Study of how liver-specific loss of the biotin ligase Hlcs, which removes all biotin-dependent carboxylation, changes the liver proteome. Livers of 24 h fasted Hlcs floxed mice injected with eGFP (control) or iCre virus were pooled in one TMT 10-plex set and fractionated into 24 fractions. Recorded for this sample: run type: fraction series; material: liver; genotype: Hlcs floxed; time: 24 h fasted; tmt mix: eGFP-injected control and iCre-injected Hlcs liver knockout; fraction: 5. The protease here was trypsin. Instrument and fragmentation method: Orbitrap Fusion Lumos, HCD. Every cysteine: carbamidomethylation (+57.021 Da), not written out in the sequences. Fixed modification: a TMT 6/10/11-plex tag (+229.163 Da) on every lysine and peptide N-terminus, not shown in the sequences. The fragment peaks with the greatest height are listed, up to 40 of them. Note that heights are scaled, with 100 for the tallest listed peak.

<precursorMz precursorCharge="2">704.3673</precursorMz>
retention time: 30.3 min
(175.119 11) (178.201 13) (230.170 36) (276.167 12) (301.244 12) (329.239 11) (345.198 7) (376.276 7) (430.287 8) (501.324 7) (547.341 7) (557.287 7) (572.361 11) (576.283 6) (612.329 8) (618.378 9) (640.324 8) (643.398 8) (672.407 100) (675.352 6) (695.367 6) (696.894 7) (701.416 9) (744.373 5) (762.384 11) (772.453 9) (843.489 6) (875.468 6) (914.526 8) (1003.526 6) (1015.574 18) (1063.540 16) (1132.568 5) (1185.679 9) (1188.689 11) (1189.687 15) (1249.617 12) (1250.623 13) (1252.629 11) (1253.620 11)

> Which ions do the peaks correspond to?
{"175.12": "y1", "230.17": "tag ion", "276.17": "y2", "345.20": "b1", "576.28": "b4", "675.35": "b5", "695.37": "precursor-H2O²⁺", "744.37": "b6-H2O", "762.38": "b6", "875.47": "b7", "1003.53": "b8", "1063.54": "y10", "1132.57": "b9"}

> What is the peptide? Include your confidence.
DSGSVSLQETR
Confidence: 99%

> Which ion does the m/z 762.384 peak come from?
Ion: b6. m/z: 762.384. Corresponds to the first 6 residues (DSGSVS), charge 1+.

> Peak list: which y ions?
y1, y2 and y10.